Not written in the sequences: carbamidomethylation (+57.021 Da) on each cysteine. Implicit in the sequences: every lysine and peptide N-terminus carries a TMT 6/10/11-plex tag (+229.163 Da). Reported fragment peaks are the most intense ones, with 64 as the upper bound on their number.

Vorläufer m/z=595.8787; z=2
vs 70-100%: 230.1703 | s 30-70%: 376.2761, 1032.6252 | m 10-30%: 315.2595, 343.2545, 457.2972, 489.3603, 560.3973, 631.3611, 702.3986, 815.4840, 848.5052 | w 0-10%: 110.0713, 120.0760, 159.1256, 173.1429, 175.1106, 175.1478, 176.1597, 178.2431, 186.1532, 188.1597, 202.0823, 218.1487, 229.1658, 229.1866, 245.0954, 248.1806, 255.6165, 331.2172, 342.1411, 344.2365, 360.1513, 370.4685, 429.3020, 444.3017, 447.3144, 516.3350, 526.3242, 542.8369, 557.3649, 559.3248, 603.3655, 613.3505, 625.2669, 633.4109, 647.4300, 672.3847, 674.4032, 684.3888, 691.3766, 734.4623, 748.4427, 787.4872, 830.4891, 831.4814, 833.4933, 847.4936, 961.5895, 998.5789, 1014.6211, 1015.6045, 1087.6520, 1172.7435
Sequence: INSSAIK
Confidence in the match: very strong, 99%
Mass error: -0.6 ppm; Matched intensity: 72%; Cleavages seen: 6 of 6; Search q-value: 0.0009; From protein: Menin (MEN1, O00255); Location: 570-576; Protein's organism: Homo sapiens; Observed mass: 1189.743 Da; Order not fixed by the main ion series: none
Peak labels: 202.0823 internal NS, 230.1703 cleaved tag, 315.2595 a1, 343.2545 b1, 360.1513 internal NSSA, 376.2761 y1, 429.3020 a2, 457.2972 b2, 489.3603 y2, 516.3350 a3, 526.3242 b3-H2O, 560.3973 y3, 603.3655 a4, 613.3505 b4-H2O, 631.3611 b4, 647.4300 y4, 674.4032 a5, 684.3888 b5-H2O, 702.3986 b5, 734.4623 y5, 787.4872 a6, 815.4840 b6, 830.4891 y6-H2O, 831.4814 y6-NH3, 848.5052 y6

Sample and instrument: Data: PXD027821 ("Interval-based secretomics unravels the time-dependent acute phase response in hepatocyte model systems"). Sample: Homo sapiens. The proteins had been digested by trypsin. Acquisition instrument: Q Exactive.